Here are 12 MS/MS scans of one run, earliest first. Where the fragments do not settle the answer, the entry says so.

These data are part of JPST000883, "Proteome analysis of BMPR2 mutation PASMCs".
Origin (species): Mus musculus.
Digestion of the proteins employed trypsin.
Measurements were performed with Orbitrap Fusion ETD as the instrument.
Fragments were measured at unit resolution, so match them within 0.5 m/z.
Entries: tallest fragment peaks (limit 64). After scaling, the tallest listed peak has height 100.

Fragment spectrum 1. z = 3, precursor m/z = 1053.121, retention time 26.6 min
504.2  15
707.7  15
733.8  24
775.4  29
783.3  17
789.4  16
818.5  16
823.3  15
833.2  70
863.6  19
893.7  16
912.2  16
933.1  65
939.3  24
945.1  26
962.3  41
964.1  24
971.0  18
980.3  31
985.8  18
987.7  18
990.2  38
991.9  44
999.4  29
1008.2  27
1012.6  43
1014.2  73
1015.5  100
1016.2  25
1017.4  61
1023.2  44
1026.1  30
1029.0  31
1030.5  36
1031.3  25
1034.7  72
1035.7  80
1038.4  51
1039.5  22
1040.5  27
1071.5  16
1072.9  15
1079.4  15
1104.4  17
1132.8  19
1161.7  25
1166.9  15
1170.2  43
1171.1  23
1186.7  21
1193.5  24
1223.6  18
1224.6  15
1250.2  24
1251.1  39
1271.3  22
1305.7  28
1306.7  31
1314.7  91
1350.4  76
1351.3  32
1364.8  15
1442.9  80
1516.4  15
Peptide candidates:
#1 NSAGQAEC(cam)SC(cam)QVTVDDAQTSENTKAPEMK via the M+1 peak - likely, 75%
#2 another sequence or form - long shot, 25%
Annotation:
504.2  15 <y4>
707.7  15 <none>
733.8  24 <none>
775.4  29 <y14 2+>
783.3  17 <none>
789.4  16 <none>
818.5  16 <b8>
823.3  15 <none>
833.2  70 <y15 2+>
863.6  19 <none>
893.7  16 <none>
912.2  16 <none>
933.1  65 <y17 2+>
939.3  24 <none>
945.1  26 <none>
962.3  41 <y26 3+>
964.1  24 <none>
971.0  18 <none>
980.3  31 <none>
985.8  18 <none>
987.7  18 <none>
990.2  38 <none>
991.9  44 <none>
999.4  29 <none>
1008.2  27 <none>
1012.6  43 <none>
1014.2  73 <none>
1015.5  100 <none>
1016.2  25 <none>
1017.4  61 <none>
1023.2  44 <none>
1026.1  30 <none>
1029.0  31 <none>
1030.5  36 <none>
1031.3  25 <none>
1034.7  72 <none>
1035.7  80 <none>
1038.4  51 <none>
1039.5  22 <none>
1040.5  27 <none>
1071.5  16 <none>
1072.9  15 <none>
1079.4  15 <none>
1104.4  17 <none>
1132.8  19 <none>
1161.7  25 <none>
1166.9  15 <none>
1170.2  43 <y21 2+>
1171.1  23 <none>
1186.7  21 <none>
1193.5  24 <b11>
1223.6  18 <none>
1224.6  15 <none>
1250.2  24 <y22 2+>
1251.1  39 <none>
1271.3  22 <none>
1305.7  28 <y23-H2O 2+>
1306.7  31 <none>
1314.7  91 <y23 2+>
1350.4  76 <y24 2+>
1351.3  32 <none>
1364.8  15 <none>
1442.9  80 <y26 2+>
1516.4  15 <none>

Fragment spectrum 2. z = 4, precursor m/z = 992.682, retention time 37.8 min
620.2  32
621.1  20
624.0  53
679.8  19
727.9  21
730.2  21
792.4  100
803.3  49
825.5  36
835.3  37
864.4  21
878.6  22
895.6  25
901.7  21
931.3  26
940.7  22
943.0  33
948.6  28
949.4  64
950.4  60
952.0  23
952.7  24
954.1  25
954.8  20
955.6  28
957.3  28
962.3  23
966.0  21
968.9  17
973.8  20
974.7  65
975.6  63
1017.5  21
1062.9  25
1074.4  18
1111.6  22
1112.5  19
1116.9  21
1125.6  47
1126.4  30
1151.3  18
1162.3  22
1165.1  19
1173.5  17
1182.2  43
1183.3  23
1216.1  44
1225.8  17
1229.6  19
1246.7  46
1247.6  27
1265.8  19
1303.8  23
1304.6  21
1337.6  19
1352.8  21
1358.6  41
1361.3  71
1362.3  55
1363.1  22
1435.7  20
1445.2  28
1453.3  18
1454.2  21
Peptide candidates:
#1 SQNTNMSDSGC(cam)RDPVGDSQNVLENDPSINSQTQDTR via the M+1 peak - likely, 70%
#2 SQNTNMSDSGC(cam)RDPVGDSQNVLENDPSIN(deam)SQTQDTR - long shot, 5%
#3 SQNTNMSDSGC(cam)RDPVGDSQNVLEN(deam)DPSINSQTQDTR - long shot, 5%
#4 another sequence or form - long shot, 20%
Annotation under the best match:
620.2  32 <y5>
621.1  20 <none>
624.0  53 <y11 2+>
679.8  19 <none>
727.9  21 <none>
730.2  21 <y6-H2O>
792.4  100 <none>
803.3  49 <none>
825.5  36 <b15 2+>
835.3  37 <y7>
864.4  21 <none>
878.6  22 <none>
895.6  25 <none>
901.7  21 <none>
931.3  26 <y8-H2O>
940.7  22 <none>
943.0  33 <none>
948.6  28 <none>
949.4  64 <y8>
950.4  60 <none>
952.0  23 <none>
952.7  24 <none>
954.1  25 <none>
954.8  20 <b18 2+>
955.6  28 <none>
957.3  28 <none>
962.3  23 <none>
966.0  21 <y17 2+>
968.9  17 <none>
973.8  20 <none>
974.7  65 <none>
975.6  63 <none>
1017.5  21 <none>
1062.9  25 <none>
1074.4  18 <none>
1111.6  22 <none>
1112.5  19 <none>
1116.9  21 <none>
1125.6  47 <b21 2+>
1126.4  30 <none>
1151.3  18 <none>
1162.3  22 <none>
1165.1  19 <none>
1173.5  17 <none>
1182.2  43 <b22 2+ or b11>
1183.3  23 <none>
1216.1  44 <none>
1225.8  17 <none>
1229.6  19 <none>
1246.7  46 <b23 2+ or y11>
1247.6  27 <none>
1265.8  19 <none>
1303.8  23 <b24 2+>
1304.6  21 <none>
1337.6  19 <none>
1352.8  21 <none>
1358.6  41 <none>
1361.3  71 <b25 2+ or y12>
1362.3  55 <none>
1363.1  22 <none>
1435.7  20 <none>
1445.2  28 <none>
1453.3  18 <b13 or b27 2+>
1454.2  21 <none>

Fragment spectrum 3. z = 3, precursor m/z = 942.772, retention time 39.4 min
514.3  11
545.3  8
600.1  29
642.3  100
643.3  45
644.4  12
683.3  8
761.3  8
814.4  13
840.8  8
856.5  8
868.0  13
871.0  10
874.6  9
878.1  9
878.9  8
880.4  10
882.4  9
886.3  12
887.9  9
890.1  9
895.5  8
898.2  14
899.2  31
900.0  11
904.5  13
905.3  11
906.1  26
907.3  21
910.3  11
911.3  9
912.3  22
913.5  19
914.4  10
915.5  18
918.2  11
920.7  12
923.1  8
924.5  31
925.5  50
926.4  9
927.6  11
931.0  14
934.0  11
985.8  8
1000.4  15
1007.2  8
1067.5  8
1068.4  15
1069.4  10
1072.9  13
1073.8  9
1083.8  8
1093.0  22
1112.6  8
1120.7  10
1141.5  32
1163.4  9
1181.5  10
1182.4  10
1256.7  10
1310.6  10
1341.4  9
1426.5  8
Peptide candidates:
#1 DAQMVHSNALN(deam)EDTQDELGDPRLEK - long shot, 35%
#2 DAQMVHSNALNEDTQ(deam)DELGDPRLEK - long shot, 30%
#3 DAQMVHSN(deam)ALNEDTQDELGDPRLEK - long shot, 5%
#4 another sequence or form - long shot, 30%
Positional isomers that this scan does not fully resolve.
Annotation under the best match:
514.3  11 <none>
545.3  8 <y4 or b5>
600.1  29 <none>
642.3  100 <y5>
643.3  45 <y5 iso1>
644.4  12 <none>
683.3  8 <none>
761.3  8 <y20 3+>
814.4  13 <y7>
840.8  8 <none>
856.5  8 <none>
868.0  13 <none>
871.0  10 <none>
874.6  9 <none>
878.1  9 <none>
878.9  8 <none>
880.4  10 <y15 2+>
882.4  9 <none>
886.3  12 <none>
887.9  9 <none>
890.1  9 <none>
895.5  8 <none>
898.2  14 <none>
899.2  31 <none>
900.0  11 <none>
904.5  13 <none>
905.3  11 <none>
906.1  26 <none>
907.3  21 <none>
910.3  11 <none>
911.3  9 <none>
912.3  22 <none>
913.5  19 <none>
914.4  10 <none>
915.5  18 <none>
918.2  11 <none>
920.7  12 <none>
923.1  8 <none>
924.5  31 <none>
925.5  50 <none>
926.4  9 <none>
927.6  11 <y8>
931.0  14 <none>
934.0  11 <none>
985.8  8 <none>
1000.4  15 <none>
1007.2  8 <b18 2+>
1067.5  8 <b10>
1068.4  15 <none>
1069.4  10 <none>
1072.9  13 <y19 2+>
1073.8  9 <none>
1083.8  8 <none>
1093.0  22 <b20 2+>
1112.6  8 <none>
1120.7  10 <none>
1141.5  32 <b21 2+ or y20 2+>
1163.4  9 <none>
1181.5  10 <none>
1182.4  10 <none>
1256.7  10 <y22 2+>
1310.6  10 <none>
1341.4  9 <none>
1426.5  8 <b13>

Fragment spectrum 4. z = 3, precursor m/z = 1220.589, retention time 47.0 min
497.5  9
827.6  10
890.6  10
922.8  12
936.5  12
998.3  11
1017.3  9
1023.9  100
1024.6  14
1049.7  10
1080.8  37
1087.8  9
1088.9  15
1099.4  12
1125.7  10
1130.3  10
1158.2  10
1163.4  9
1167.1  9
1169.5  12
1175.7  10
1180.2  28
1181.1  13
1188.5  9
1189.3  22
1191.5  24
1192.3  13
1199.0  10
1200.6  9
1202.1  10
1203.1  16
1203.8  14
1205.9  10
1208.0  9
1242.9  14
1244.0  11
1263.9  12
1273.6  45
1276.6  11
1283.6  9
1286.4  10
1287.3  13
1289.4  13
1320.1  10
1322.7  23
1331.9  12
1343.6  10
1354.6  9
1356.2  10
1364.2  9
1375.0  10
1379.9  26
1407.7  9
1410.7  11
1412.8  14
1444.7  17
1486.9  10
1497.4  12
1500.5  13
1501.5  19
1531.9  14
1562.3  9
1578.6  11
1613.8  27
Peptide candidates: unidentified

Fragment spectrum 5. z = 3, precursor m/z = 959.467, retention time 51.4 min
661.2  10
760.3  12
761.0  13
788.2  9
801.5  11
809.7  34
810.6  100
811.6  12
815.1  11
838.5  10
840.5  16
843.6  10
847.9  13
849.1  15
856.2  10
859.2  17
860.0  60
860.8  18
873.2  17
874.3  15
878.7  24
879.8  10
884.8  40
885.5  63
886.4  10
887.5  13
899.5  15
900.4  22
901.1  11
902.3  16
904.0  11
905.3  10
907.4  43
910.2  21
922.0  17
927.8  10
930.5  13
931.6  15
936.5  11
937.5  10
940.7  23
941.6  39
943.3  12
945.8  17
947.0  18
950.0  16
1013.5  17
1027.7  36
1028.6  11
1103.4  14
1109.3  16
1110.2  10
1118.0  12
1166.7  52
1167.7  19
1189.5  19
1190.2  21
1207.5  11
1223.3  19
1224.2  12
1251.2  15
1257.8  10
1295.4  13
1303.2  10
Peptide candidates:
#1 GVN(deam)C(cam)IDYYSGGDKPYLISGADDRLVK - toss-up, 45%
#2 GVNC(cam)IDYYSGGDKPYLISGADDRLVK via the M+1 peak - long shot, 30%
#3 another sequence or form - long shot, 25%
The extra dalton could be deamidation or an isotope peak.
Annotation under the best match:
661.2  10 <none>
760.3  12 <none>
761.0  13 <none>
788.2  9 <y14 2+>
801.5  11 <none>
809.7  34 <none>
810.6  100 <none>
811.6  12 <none>
815.1  11 <none>
838.5  10 <none>
840.5  16 <none>
843.6  10 <none>
847.9  13 <none>
849.1  15 <none>
856.2  10 <none>
859.2  17 <none>
860.0  60 <none>
860.8  18 <none>
873.2  17 <none>
874.3  15 <none>
878.7  24 <none>
879.8  10 <none>
884.8  40 <none>
885.5  63 <none>
886.4  10 <none>
887.5  13 <none>
899.5  15 <none>
900.4  22 <none>
901.1  11 <none>
902.3  16 <none>
904.0  11 <none>
905.3  10 <none>
907.4  43 <y24 3+>
910.2  21 <none>
922.0  17 <none>
927.8  10 <none>
930.5  13 <none>
931.6  15 <none>
936.5  11 <none>
937.5  10 <none>
940.7  23 <none>
941.6  39 <none>
943.3  12 <none>
945.8  17 <none>
947.0  18 <none>
950.0  16 <none>
1013.5  17 <none>
1027.7  36 <y19 2+>
1028.6  11 <none>
1103.4  14 <none>
1109.3  16 <y20 2+>
1110.2  10 <none>
1118.0  12 <none>
1166.7  52 <y21 2+>
1167.7  19 <none>
1189.5  19 <none>
1190.2  21 <none>
1207.5  11 <none>
1223.3  19 <y22 2+>
1224.2  12 <none>
1251.2  15 <none>
1257.8  10 <none>
1295.4  13 <none>
1303.2  10 <y23 2+>

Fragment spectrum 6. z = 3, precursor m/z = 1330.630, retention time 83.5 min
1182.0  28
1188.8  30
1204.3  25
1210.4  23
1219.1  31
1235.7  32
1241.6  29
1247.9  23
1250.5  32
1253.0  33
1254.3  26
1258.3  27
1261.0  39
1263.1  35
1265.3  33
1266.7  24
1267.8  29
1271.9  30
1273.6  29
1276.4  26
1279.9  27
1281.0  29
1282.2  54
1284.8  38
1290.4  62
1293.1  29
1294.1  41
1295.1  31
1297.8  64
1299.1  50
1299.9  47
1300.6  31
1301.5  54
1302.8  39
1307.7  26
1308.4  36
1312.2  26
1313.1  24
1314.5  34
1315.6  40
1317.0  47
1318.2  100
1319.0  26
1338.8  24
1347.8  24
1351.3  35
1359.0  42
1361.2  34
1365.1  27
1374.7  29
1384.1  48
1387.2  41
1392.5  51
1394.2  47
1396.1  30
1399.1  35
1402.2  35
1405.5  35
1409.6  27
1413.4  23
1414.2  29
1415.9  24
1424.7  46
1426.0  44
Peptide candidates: no reliable match

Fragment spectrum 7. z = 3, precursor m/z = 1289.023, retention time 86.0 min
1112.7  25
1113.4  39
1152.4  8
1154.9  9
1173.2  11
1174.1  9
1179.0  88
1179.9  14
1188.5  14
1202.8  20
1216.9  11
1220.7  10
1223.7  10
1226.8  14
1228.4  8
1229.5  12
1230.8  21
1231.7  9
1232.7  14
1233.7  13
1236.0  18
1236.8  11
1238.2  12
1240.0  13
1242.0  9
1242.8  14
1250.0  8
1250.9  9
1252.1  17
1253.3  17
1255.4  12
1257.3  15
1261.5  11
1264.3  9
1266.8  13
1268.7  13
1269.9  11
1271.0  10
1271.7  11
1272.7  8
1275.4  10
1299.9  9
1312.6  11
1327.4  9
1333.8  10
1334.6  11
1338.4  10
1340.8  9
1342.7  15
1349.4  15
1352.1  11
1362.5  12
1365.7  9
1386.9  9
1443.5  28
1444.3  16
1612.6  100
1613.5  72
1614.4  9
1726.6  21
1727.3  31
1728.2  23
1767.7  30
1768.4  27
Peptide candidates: not identified

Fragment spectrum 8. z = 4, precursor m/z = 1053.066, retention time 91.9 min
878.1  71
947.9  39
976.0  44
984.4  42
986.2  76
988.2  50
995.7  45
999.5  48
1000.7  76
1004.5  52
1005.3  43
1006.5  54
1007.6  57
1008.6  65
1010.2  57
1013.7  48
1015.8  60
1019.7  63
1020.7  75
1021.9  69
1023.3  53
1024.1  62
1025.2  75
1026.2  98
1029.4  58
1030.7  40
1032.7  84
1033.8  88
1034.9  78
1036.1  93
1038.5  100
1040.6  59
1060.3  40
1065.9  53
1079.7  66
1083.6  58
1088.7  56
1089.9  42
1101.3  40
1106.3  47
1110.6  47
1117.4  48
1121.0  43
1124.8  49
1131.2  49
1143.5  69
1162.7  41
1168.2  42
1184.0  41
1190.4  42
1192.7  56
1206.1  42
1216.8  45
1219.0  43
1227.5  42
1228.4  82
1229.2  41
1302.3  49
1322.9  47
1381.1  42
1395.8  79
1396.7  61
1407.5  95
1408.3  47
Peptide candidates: none found

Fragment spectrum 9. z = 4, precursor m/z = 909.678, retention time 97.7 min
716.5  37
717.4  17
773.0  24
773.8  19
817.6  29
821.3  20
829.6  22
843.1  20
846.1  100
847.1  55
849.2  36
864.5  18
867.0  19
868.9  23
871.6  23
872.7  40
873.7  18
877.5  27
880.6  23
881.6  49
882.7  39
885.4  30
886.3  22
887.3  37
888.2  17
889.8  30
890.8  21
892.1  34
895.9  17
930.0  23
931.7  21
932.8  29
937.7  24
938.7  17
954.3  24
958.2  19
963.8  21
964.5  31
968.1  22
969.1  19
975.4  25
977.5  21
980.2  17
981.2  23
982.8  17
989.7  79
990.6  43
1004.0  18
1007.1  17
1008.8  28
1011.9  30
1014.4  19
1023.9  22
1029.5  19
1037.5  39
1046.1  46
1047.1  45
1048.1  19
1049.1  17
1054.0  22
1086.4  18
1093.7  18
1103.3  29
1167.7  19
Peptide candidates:
#1 QVEVDAQQC(cam)MLEILDTAGTEQFTAMRDLYMK via the M+1 peak - toss-up, 55%
#2 another sequence or form - toss-up, 45%
Annotation:
716.5  37 <none>
717.4  17 <none>
773.0  24 <none>
773.8  19 <none>
817.6  29 <none>
821.3  20 <none>
829.6  22 <none>
843.1  20 <none>
846.1  100 <y14 2+>
847.1  55 <none>
849.2  36 <none>
864.5  18 <none>
867.0  19 <none>
868.9  23 <none>
871.6  23 <none>
872.7  40 <none>
873.7  18 <none>
877.5  27 <none>
880.6  23 <none>
881.6  49 <y15 2+>
882.7  39 <none>
885.4  30 <none>
886.3  22 <none>
887.3  37 <b15 2+>
888.2  17 <none>
889.8  30 <none>
890.8  21 <none>
892.1  34 <none>
895.9  17 <none>
930.0  23 <none>
931.7  21 <none>
932.8  29 <none>
937.7  24 <b16 2+>
938.7  17 <none>
954.3  24 <none>
958.2  19 <none>
963.8  21 <none>
964.5  31 <none>
968.1  22 <none>
969.1  19 <none>
975.4  25 <none>
977.5  21 <none>
980.2  17 <none>
981.2  23 <none>
982.8  17 <none>
989.7  79 <y17 2+>
990.6  43 <none>
1004.0  18 <none>
1007.1  17 <none>
1008.8  28 <none>
1011.9  30 <none>
1014.4  19 <none>
1023.9  22 <none>
1029.5  19 <none>
1037.5  39 <none>
1046.1  46 <y18 2+>
1047.1  45 <none>
1048.1  19 <none>
1049.1  17 <none>
1054.0  22 <none>
1086.4  18 <none>
1093.7  18 <none>
1103.3  29 <none>
1167.7  19 <none>

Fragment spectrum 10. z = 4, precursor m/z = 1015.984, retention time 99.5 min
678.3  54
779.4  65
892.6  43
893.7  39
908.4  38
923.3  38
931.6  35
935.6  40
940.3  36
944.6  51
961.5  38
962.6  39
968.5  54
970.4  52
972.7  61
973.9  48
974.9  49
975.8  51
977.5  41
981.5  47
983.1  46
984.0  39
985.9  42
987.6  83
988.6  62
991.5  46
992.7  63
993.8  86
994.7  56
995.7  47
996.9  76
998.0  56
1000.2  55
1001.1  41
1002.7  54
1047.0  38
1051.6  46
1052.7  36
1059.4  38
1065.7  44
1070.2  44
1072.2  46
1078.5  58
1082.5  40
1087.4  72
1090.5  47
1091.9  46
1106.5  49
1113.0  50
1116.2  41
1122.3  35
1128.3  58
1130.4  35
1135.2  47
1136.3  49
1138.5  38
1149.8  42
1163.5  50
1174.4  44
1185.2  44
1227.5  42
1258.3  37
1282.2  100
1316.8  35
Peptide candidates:
#1 KIFGEFSSSPFGDFQNVFDQPQEYIMELTFNQAAK via the M+1 peak - toss-up, 55%
#2 another sequence or form - toss-up, 45%
Annotation:
678.3  54 <y6>
779.4  65 <y7>
892.6  43 <y8>
893.7  39 <none>
908.4  38 <none>
923.3  38 <none>
931.6  35 <none>
935.6  40 <none>
940.3  36 <none>
944.6  51 <b17 2+>
961.5  38 <none>
962.6  39 <none>
968.5  54 <none>
970.4  52 <none>
972.7  61 <none>
973.9  48 <none>
974.9  49 <none>
975.8  51 <none>
977.5  41 <none>
981.5  47 <none>
983.1  46 <none>
984.0  39 <none>
985.9  42 <none>
987.6  83 <none>
988.6  62 <none>
991.5  46 <none>
992.7  63 <none>
993.8  86 <none>
994.7  56 <none>
995.7  47 <none>
996.9  76 <none>
998.0  56 <none>
1000.2  55 <none>
1001.1  41 <none>
1002.7  54 <none>
1047.0  38 <none>
1051.6  46 <none>
1052.7  36 <none>
1059.4  38 <none>
1065.7  44 <none>
1070.2  44 <none>
1072.2  46 <none>
1078.5  58 <none>
1082.5  40 <none>
1087.4  72 <y18 2+>
1090.5  47 <none>
1091.9  46 <none>
1106.5  49 <none>
1113.0  50 <none>
1116.2  41 <none>
1122.3  35 <none>
1128.3  58 <none>
1130.4  35 <none>
1135.2  47 <none>
1136.3  49 <none>
1138.5  38 <none>
1149.8  42 <none>
1163.5  50 <none>
1174.4  44 <none>
1185.2  44 <none>
1227.5  42 <b11>
1258.3  37 <none>
1282.2  100 <none>
1316.8  35 <b23 2+>

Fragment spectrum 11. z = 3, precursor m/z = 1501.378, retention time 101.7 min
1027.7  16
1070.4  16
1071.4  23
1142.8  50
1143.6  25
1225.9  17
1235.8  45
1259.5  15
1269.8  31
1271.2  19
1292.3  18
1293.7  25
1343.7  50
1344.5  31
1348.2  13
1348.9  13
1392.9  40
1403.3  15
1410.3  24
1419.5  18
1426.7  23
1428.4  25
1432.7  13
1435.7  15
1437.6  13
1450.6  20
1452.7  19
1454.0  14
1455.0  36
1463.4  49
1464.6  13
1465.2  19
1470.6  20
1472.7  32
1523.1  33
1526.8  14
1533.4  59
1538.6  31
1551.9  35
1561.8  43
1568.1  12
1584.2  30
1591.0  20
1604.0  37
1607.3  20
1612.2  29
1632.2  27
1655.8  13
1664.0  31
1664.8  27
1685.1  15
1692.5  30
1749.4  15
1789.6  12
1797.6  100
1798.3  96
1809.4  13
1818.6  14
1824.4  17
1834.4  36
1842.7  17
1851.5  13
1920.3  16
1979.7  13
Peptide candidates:
#1 NSIDDEYAPAVFQLNQ(deam)LLWGSSPSGFMQWRPVAFSEEER - long shot, 30%
#2 NSIDDEYAPAVFQLN(deam)QLLWGSSPSGFMQWRPVAFSEEER - long shot, 25%
#3 NSIDDEYAPAVFQLNQLLWGSSPSGFMQ(deam)WRPVAFSEEER - long shot, 20%
#4 another sequence or form - long shot, 25%
Positional isomers that this scan does not fully resolve.
Annotation under the best match:
1027.7  16 <none>
1070.4  16 <none>
1071.4  23 <none>
1142.8  50 <y20 2+>
1143.6  25 <none>
1225.9  17 <b22 2+>
1235.8  45 <y21 2+>
1259.5  15 <none>
1269.8  31 <none>
1271.2  19 <none>
1292.3  18 <y22 2+>
1293.7  25 <none>
1343.7  50 <none>
1344.5  31 <none>
1348.2  13 <none>
1348.9  13 <y23 2+>
1392.9  40 <none>
1403.3  15 <none>
1410.3  24 <none>
1419.5  18 <none>
1426.7  23 <none>
1428.4  25 <none>
1432.7  13 <b13-H2O>
1435.7  15 <none>
1437.6  13 <none>
1450.6  20 <b13>
1452.7  19 <none>
1454.0  14 <none>
1455.0  36 <none>
1463.4  49 <y38 3+>
1464.6  13 <none>
1465.2  19 <none>
1470.6  20 <y25 2+>
1472.7  32 <none>
1523.1  33 <none>
1526.8  14 <y26 2+>
1533.4  59 <none>
1538.6  31 <none>
1551.9  35 <none>
1561.8  43 <none>
1568.1  12 <none>
1584.2  30 <none>
1591.0  20 <y27 2+>
1604.0  37 <none>
1607.3  20 <none>
1612.2  29 <none>
1632.2  27 <none>
1655.8  13 <none>
1664.0  31 <none>
1664.8  27 <none>
1685.1  15 <none>
1692.5  30 <none>
1749.4  15 <y30 2+>
1789.6  12 <none>
1797.6  100 <none>
1798.3  96 <y31 2+>
1809.4  13 <b32-H2O 2+>
1818.6  14 <b32 2+>
1824.4  17 <none>
1834.4  36 <none>
1842.7  17 <none>
1851.5  13 <none>
1920.3  16 <none>
1979.7  13 <y34 2+>

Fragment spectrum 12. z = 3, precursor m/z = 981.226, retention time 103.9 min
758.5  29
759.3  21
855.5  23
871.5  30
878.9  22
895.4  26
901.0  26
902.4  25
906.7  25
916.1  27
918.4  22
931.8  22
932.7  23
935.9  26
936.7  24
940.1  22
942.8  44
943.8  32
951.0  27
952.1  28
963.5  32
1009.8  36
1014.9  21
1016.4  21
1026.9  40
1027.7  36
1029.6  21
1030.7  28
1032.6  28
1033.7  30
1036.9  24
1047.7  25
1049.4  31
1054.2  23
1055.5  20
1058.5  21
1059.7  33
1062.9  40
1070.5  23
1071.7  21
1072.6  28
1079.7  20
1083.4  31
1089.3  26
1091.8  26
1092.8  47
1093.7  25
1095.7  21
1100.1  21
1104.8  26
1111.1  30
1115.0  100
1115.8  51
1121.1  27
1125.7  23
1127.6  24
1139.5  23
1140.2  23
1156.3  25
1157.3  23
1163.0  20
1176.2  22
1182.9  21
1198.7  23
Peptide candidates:
#1 LSGQVSCLLLLACIATAAAATVLGVNSLIR - toss-up, 45%
#2 another sequence or form - toss-up, 55%
Annotation:
758.5  29 <y7>
759.3  21 <none>
855.5  23 <none>
871.5  30 <y8>
878.9  22 <none>
895.4  26 <none>
901.0  26 <none>
902.4  25 <none>
906.7  25 <none>
916.1  27 <none>
918.4  22 <none>
931.8  22 <none>
932.7  23 <none>
935.9  26 <none>
936.7  24 <none>
940.1  22 <none>
942.8  44 <none>
943.8  32 <none>
951.0  27 <none>
952.1  28 <none>
963.5  32 <none>
1009.8  36 <none>
1014.9  21 <none>
1016.4  21 <none>
1026.9  40 <none>
1027.7  36 <none>
1029.6  21 <none>
1030.7  28 <none>
1032.6  28 <none>
1033.7  30 <none>
1036.9  24 <none>
1047.7  25 <none>
1049.4  31 <none>
1054.2  23 <none>
1055.5  20 <none>
1058.5  21 <none>
1059.7  33 <none>
1062.9  40 <none>
1070.5  23 <none>
1071.7  21 <none>
1072.6  28 <none>
1079.7  20 <none>
1083.4  31 <none>
1089.3  26 <none>
1091.8  26 <none>
1092.8  47 <b23 2+>
1093.7  25 <none>
1095.7  21 <none>
1100.1  21 <none>
1104.8  26 <none>
1111.1  30 <none>
1115.0  100 <none>
1115.8  51 <none>
1121.1  27 <b24 2+>
1125.7  23 <none>
1127.6  24 <b11>
1139.5  23 <none>
1140.2  23 <none>
1156.3  25 <none>
1157.3  23 <none>
1163.0  20 <none>
1176.2  22 <none>
1182.9  21 <none>
1198.7  23 <b12>